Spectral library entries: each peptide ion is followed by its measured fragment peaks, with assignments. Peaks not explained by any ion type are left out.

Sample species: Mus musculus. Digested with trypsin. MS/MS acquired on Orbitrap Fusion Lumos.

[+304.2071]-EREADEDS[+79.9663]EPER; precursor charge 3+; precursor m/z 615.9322
112.0867	11	imm(R-NH3)
157.1080	14	y1-H2O
158.0920	12	y1-NH3
175.1184	99	y1
305.2134	14	cleaved tag
384.1875	35	y3-NH3
401.2134	95	y3
530.2570	10	y4
573.3310	22	b2-NH3
599.2765	52	y5-H3PO4
702.3721	14	b3-NH3
714.3036	10	y6-H3PO4
843.3459	63	y7-H3PO4
905.4625	100	b5
1029.4093	23	y9-H3PO4
1149.5315	34	b7
Posterior probability: 99%

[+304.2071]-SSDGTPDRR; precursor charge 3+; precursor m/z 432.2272
112.0866	17	imm(R-NH3)
157.1080	8	y1-H2O
158.0921	11	y1-NH3
166.1133	32	y2 2+
175.1186	100	y1
305.2141	18	cleaved tag
313.2091	7	y2-H2O
314.1931	17	y2-NH3
331.2197	13	y2
342.1823	9	y6-H2O 2+
369.1876	8	internal-PDR
392.2462	8	b1
429.2202	6	y3-NH3
461.2673	5	b2-H2O
525.2920	7	y4-H2O
526.2727	25	y4-NH3
543.2991	20	y4
594.3048	17	b3
651.3264	8	b4
684.3412	5	y6-NH3
701.3683	24	y6
886.3997	5	y8-NH3
Posterior probability: 99%